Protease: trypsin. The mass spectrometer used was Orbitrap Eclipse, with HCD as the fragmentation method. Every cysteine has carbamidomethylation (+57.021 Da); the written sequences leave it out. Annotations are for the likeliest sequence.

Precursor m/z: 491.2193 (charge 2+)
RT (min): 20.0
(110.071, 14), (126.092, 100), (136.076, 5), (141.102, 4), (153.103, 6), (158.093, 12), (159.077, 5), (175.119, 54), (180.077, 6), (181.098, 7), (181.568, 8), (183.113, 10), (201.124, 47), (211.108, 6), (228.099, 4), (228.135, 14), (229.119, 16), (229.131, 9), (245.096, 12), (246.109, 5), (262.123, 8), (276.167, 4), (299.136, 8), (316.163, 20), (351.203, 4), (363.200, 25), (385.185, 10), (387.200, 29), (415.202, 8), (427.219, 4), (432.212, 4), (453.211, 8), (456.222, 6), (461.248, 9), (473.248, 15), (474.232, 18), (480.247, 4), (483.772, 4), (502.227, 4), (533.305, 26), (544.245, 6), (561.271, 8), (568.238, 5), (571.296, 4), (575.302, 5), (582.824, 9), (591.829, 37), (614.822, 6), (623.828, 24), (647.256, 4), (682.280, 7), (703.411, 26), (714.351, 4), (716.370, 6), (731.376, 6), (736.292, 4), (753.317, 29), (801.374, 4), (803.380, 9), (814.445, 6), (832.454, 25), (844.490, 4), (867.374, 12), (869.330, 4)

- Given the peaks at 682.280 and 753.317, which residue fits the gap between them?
  The peaks are 71.037 apart, matching alanine (A) with residue mass 71.037.

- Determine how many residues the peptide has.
  Its length is 8 residues.

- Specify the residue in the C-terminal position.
  It is arginine (R).

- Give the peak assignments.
  y1 (175.12), y3 (453.21), y4 (568.24), y5 (682.28), y6 (753.32), b2 (229.12), y1-NH3 (158.09), y6-NH3 (736.29), b2-H2O (211.11), a2 (201.12), Imm-Y (136.08)

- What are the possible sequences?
  DIANDYDR
Confidence: 99%

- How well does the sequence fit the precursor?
  Calculated m/z: 491.2172; error: +4.2 ppm.

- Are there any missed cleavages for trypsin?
  None were missed.